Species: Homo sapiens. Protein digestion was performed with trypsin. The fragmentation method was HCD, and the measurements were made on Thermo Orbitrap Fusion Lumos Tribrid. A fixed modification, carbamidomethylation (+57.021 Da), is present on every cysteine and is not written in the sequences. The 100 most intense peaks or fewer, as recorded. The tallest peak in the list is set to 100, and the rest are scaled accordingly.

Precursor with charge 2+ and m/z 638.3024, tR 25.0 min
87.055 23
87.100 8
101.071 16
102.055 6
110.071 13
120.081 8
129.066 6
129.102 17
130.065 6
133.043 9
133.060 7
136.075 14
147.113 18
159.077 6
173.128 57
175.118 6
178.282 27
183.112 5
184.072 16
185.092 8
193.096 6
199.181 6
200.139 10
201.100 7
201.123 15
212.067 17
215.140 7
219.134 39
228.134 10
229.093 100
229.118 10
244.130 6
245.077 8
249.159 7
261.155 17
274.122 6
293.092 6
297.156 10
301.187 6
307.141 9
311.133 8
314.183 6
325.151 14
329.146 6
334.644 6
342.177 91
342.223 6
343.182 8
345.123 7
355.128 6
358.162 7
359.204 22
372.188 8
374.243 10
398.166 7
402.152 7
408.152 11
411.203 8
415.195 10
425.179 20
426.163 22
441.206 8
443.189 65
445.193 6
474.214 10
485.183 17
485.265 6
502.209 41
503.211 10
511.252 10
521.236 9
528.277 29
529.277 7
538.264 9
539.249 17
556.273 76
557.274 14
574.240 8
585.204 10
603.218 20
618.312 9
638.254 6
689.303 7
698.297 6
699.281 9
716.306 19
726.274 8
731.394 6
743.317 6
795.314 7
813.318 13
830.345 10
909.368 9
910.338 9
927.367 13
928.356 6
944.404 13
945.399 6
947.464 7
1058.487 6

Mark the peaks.
- 219.134: y2 +IS
- 229.093: b2 +NN
- 342.177: b3 +L
- 502.209: b4 +C
- 743.317: b7 +PSG
- 830.345: b8 +S
- 201.123: y2-H2O
- 212.067: b2-NH3
- 325.151: b3-NH3
- 485.183: b4-NH3
- 813.318: b8-NH3
- 927.367: b9-NH3
- 87.055: a1
- 201.100: a2
- 314.183: a3
- 474.214: a4
- 329.146: internal PSGS
- 345.123: internal CPS
- 372.188: internal GSNI
- 443.189: internal PSGSN
- 556.273: internal PSGSNI
- 133.043: imm. C(cam)
- 343.182: b3 iso1
- 503.211: b4 iso1
- 557.274: internal PSGSNI iso1

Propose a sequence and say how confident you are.
NNLCPSGSNIIS [confident]

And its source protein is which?
CD81 antigen (CD81, P60033), residues 172 to 183.

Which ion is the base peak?
It is b2 at m/z 229.093: the first 2 residues (NN), charge 1+.

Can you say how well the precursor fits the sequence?
Calculated m/z: 638.3035; error: -1.8 ppm.